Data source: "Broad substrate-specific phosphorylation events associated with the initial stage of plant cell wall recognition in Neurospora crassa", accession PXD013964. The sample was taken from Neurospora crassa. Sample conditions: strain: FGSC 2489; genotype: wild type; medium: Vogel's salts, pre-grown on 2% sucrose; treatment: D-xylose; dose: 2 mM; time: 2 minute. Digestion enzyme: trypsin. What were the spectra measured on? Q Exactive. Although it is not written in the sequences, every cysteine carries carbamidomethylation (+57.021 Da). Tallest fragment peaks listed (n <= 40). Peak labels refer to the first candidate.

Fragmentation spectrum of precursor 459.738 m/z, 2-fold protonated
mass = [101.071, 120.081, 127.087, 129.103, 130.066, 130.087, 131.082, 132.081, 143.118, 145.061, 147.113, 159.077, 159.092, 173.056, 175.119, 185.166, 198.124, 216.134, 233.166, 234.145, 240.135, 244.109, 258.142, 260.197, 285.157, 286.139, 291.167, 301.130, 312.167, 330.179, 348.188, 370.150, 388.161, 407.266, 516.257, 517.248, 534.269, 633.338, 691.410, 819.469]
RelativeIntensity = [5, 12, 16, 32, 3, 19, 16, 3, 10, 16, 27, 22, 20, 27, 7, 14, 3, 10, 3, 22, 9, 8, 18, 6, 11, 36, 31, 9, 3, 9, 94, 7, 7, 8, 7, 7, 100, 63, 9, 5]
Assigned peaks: 147.113 is y1; 234.145 is y2; 291.167 is y3; 348.188 is y4; 534.269 is y5; 633.338 is y6; 173.056 is b2; 286.139 is b3; 129.103 is y1-H2O; 130.087 is y1-NH3; 216.134 is y2-H2O; 330.179 is y4-H2O; 516.257 is y5-H2O; 145.061 is a2; 258.142 is a3; 244.109 is int(WG); 301.130 is int(WGG); 388.161 is int(WGGS); 159.092 is immonium W
Best hit: DGLVWGGSK (near certain)
Elemental formula: C41H63N11O13
Theoretical neutral mass: 917.4607 Da
Share of listed intensity explained: 75%
Backbone bonds with an ion: 7 of 8
Measured neutral mass: 917.461 Da
Order taken from the database: D1-G2